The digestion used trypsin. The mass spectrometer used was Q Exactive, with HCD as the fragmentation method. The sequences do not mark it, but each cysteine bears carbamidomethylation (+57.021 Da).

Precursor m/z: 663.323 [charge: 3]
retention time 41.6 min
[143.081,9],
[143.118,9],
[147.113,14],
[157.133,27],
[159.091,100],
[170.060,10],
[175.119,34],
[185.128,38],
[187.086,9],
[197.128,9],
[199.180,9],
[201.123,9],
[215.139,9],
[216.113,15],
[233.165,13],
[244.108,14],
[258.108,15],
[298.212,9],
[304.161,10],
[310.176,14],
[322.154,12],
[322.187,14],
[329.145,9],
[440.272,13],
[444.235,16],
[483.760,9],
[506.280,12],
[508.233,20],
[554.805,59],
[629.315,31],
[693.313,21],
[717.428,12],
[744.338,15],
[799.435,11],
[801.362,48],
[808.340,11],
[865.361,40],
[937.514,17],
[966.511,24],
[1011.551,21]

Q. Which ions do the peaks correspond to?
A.
175.119: y(1)+
322.154: y(2)+
508.233: y(3)+
693.313: y(5)+
808.340: y(6)+
865.361: y(7)+
717.428: b(7)+
937.514: b(9)+
444.235: y(3)-CH4SO+
629.315: y(5)-CH4SO+
744.338: y(6)-CH4SO+
801.362: y(7)-CH4SO+
298.212: int IAL
159.091: W immonium

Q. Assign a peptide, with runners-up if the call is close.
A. KIALFGSYGWGDGQWM[Oxidation]R
Estimated probability: 99%

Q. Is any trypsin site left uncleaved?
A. Yes: after K1 (1 in all).

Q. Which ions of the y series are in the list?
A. y1, y2, y3, y5, y6 and y7.

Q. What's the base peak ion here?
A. Assignment for m/z 159.091: W immonium, i.e. the immonium ion of tryptophan.

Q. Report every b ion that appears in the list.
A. b7 and b9.